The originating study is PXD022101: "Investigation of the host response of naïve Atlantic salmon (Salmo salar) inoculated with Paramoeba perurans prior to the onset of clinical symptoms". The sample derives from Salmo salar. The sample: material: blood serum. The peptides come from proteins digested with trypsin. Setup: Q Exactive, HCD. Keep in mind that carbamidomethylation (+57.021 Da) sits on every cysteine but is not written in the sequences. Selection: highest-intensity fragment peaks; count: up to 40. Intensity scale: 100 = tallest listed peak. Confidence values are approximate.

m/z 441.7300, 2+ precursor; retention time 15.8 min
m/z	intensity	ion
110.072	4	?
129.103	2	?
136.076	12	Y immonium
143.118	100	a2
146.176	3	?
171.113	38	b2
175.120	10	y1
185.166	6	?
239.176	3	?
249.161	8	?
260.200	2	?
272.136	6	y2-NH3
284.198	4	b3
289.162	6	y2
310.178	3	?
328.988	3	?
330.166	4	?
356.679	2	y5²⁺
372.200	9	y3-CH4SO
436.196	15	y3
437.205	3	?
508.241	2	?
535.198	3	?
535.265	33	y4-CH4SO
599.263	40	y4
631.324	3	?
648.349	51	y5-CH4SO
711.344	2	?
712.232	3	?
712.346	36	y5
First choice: AVIYM[+15.9949]NR (high, 99%)
Mods: oxidation on M5 | Chemical formula: C38H63N11O11S | Error: +2.9 ppm | Share of listed intensity explained: 87% | Protein: Fetuin B (fetub, A0A1S3KK24) | Residues: 113-119 | Observed mass: 881.445 Da